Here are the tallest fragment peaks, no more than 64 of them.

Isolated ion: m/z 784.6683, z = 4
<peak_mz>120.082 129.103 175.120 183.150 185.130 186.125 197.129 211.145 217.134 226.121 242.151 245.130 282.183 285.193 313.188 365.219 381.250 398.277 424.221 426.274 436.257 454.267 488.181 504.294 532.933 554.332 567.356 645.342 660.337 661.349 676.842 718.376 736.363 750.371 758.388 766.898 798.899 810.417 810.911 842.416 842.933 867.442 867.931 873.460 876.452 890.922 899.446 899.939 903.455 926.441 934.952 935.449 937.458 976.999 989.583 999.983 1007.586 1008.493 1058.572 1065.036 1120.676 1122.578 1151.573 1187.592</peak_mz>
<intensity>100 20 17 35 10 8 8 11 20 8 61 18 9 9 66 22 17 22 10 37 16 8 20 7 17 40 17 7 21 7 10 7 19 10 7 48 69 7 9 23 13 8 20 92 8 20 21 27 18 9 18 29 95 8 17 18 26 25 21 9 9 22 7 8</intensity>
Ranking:
1. AGLALQPIATALFANSPFTEGKPNGFLSM(+15.99)R, 99%
Mods: oxidation on M29; Molecular formula: C142H223N37O41S; Precursor mass error: +6.9 ppm; Intensity explained: 80%; Observed mass: 3134.644 Da
Peak annotations: 120.082: imm. F, 175.120: y1, 183.150: int. PI-CO, 185.130: int. LA, 186.125: int. GK, 211.145: int. PI, 217.134: int. PF-CO, 226.121: int. QP, 242.151: b3, 245.130: int. PF, 282.183: int. PIA, 285.193: a4, 313.188: b4, 398.277: a5, 426.274: b5, 454.267: int. PIATA, 532.933: y14+++, 554.332: b6, 567.356: int. PIATAL, 660.337: int. PFTEGK, 676.842: y12++, 718.376: y13-CH4SO++, 750.371: y13++, 766.898: y14-CH4SO++, 798.899: y14++, 810.417: y15-CH4SO++, 842.416: y15++, 867.442: y16-CH4SO++, 873.460: y8-CH4SO, 890.922: y16-NH3++, 899.446: y16++, 926.441: y17-NH3++, 934.952: y17++, 935.449: y17++ isotope, 937.458: y8, 989.583: b11-H2O, 999.983: y18-NH3++, 1007.586: b11, 1008.493: y18++, 1058.572: y10-CH4SO, 1065.036: y19++, 1120.676: b12, 1122.578: y10

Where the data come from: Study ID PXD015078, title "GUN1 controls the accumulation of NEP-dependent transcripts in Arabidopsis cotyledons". The biological source of the sample is Arabidopsis thaliana. Conditions of this sample: strain: Col-0; genotype: wild type; material: seedlings (cotyledons); treatment: none (no lincomycin); time: 6 days after sowing; extract: soluble protein fraction. Enzymatic digestion was performed using trypsin. Instrument used: Q Exactive.